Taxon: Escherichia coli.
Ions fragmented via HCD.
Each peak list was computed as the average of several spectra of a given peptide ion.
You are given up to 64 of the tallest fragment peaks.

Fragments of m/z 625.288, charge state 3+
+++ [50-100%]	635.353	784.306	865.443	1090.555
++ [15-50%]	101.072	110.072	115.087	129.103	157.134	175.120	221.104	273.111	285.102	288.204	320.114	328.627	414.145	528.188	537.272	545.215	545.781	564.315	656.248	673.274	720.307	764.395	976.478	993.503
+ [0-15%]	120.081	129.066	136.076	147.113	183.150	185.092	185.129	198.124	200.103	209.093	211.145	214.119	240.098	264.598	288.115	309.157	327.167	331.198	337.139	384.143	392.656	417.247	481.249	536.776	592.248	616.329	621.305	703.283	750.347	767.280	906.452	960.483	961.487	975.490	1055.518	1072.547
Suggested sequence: M[+15.9949]HENQQPQTEAFELR
Conf.: 99%
Mods: oxidation on M1; Calculated mass: 1872.8425 Da; Bonds covered: 13 of 14
Peaks accounted for: imm. Q = 101.072, imm. H = 110.072, imm. F = 120.081, y1 = 175.120, b2-CH4SO = 221.104, b4^2 = 264.598, b2 = 285.102, y2 = 288.204, int(PQT-H2O) = 309.157, b5-NH3^2 = 320.114, int(PQT) = 327.167, b5^2 = 328.627, b6-NH3^2 = 384.143, b6^2 = 392.656, b3 = 414.145, y3 = 417.247, b4 = 528.188, y9-H2O^2 = 536.776, y9-NH3^2 = 537.272, y9^2 = 545.781, y4 = 564.315, b5-CH4SO = 592.248, y5 = 635.353, b5 = 656.248, b12-H2O^2 = 720.307, y6 = 764.395, b6-NH3 = 767.280, b6 = 784.306, y7 = 865.443, y8-H2O = 975.490, y8-NH3 = 976.478, y8 = 993.503, y9-H2O = 1072.547, y9 = 1090.555